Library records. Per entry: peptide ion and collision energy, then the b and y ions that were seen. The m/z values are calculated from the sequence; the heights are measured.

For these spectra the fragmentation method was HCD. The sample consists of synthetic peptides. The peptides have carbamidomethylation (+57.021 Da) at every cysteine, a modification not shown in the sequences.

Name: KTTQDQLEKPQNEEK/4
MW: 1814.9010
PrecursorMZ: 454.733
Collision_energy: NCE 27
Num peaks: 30
147.113 4 y1
203.103 1 y3²⁺
230.132 1 b4²⁺
230.150 5 b2
276.155 7 y2
287.645 7 b5²⁺
331.198 10 b3
351.674 5 b6²⁺
372.196 7 y9³⁺
372.680 6 y6²⁺
405.198 2 y3
408.217 1 b7²⁺
414.882 1 y10³⁺
436.727 27 y7²⁺
453.225 1 y11³⁺
459.256 12 b4
501.249 60 y8²⁺
519.241 4 y4
529.593 1 y13³⁺
557.791 100 y9²⁺
563.276 1 y14³⁺
574.283 24 b5
621.820 12 y10²⁺
647.299 2 y5
679.333 12 y11²⁺
702.342 16 b6
743.363 1 y12²⁺
744.352 44 y6
872.447 4 y7
1001.490 1 y8

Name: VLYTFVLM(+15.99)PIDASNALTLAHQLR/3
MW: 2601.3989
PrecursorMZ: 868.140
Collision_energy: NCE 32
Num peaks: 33
175.119 11 y1
213.160 54 b2
288.203 17 y2
369.224 2 y6²⁺
376.223 10 b3
416.262 4 y3
477.271 9 b4
553.320 6 y4
624.339 19 b5
647.865 2 y12²⁺
705.378 21 y13²⁺
723.408 7 b6
737.442 8 y6
761.920 5 y14²⁺
810.447 100 y15²⁺
836.492 4 b7
838.489 11 y7
883.965 19 y16²⁺
940.507 10 y17²⁺
951.573 5 y8
983.527 3 b8
990.041 6 y18²⁺
1022.611 5 y9
1063.575 2 y19²⁺
1114.099 2 y20²⁺
1136.653 5 y10
1195.630 2 y21²⁺
1223.686 5 y11
1294.723 5 y12
1409.750 36 y13
1522.834 6 y14
1619.886 45 y15
1766.922 3 y16

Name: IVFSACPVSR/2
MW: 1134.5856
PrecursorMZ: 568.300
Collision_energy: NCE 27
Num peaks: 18
175.119 1 y1
213.160 37 b2
262.151 1 y2
309.655 1 y5²⁺
345.174 2 y6²⁺
360.228 4 b3
388.690 1 y7²⁺
447.260 2 b4
458.272 18 y4
462.224 21 y8²⁺
511.758 2 y9²⁺
518.297 1 b5
618.303 19 y5
678.328 1 b6
689.340 20 y6
776.372 40 y7
923.440 100 y8
1022.509 7 y9

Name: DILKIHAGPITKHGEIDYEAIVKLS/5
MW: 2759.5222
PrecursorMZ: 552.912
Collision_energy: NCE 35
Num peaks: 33
106.050 47 y1
110.071 37 immonium H
219.134 27 y2
229.118 68 b2
280.194 23 y5²⁺
315.713 4 y6²⁺
342.202 10 b3
347.229 67 y3
360.724 13 b6²⁺
396.242 7 b7²⁺
424.753 20 b8²⁺
446.297 100 y4
470.297 5 b4
473.279 7 b9²⁺
529.821 3 b10²⁺
537.639 24 b15³⁺
559.381 34 y5
575.333 18 b16³⁺
580.345 4 b11²⁺
583.381 9 b5
613.676 100 b17³⁺
630.419 34 y6
668.030 40 b18³⁺
711.044 21 b19³⁺
720.440 14 b6
734.723 10 b20³⁺
741.433 5 b14²⁺
791.477 5 b7
805.954 22 b15²⁺
848.499 9 b8
862.496 7 b16²⁺
920.010 21 b17²⁺
1001.541 8 b18²⁺

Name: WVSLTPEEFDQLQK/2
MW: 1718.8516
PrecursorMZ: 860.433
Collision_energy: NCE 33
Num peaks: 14
147.113 20 y1
275.171 11 y2
286.155 22 b2
373.187 13 b3
388.255 8 y3
516.314 19 y4
567.277 11 y9²⁺
631.341 12 y5
778.409 9 y6
907.452 15 y7
1036.495 6 y8
1133.547 100 y9
1234.595 30 y10
1434.711 29 y12

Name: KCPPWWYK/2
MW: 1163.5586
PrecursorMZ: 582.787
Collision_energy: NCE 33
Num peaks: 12
147.113 27 y1
289.133 36 b2
310.176 12 y2
438.724 13 y6²⁺
496.255 12 y3
509.734 4 b7²⁺
518.739 7 y7²⁺
669.318 4 b5
682.335 9 y4
779.388 12 y5
876.440 100 y6
1036.471 14 y7

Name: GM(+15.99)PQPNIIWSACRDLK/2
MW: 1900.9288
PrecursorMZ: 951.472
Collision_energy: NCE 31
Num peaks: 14
147.113 3 y1
205.064 12 b2
260.197 12 y2
430.175 9 b4
736.888 53 y12²⁺
754.355 5 b7
762.393 8 y6
849.425 100 y7
849.443 100 y14²⁺
1035.504 33 y8
1148.588 28 y9
1261.672 8 y10
1375.715 4 y11
1472.768 67 y12

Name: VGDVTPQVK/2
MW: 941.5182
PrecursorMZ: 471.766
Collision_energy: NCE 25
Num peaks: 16
147.113 5 y1
157.097 30 b2
246.181 4 y2
272.124 42 b3
336.208 1 y6²⁺
371.193 9 b4
374.240 2 y3
393.721 3 y7²⁺
422.232 1 y8²⁺
471.293 52 y4
572.340 62 y5
671.409 29 y6
697.352 3 b7
786.436 57 y7
796.420 3 b8
843.457 100 y8

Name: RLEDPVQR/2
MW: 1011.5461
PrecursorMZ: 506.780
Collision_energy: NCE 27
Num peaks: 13
175.119 7 y1
270.192 1 b2
303.178 1 y2
355.695 1 b6²⁺
399.235 3 b3
499.299 100 y4
514.262 95 b4
611.315 2 b5
614.326 3 y5
710.383 6 b6
743.368 1 y6
838.442 7 b7
856.452 3 y7

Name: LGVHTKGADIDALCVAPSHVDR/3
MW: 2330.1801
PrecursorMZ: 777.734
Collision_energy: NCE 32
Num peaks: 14
175.119 39 y1
355.683 23 y6²⁺
391.201 20 y7²⁺
496.780 11 b10²⁺
554.293 33 b11²⁺
589.812 40 b12²⁺
636.383 14 b6
646.354 19 b13²⁺
710.358 100 y6
781.395 76 y7
879.468 20 b9
880.464 54 y8
1040.494 51 y9
1178.616 24 b12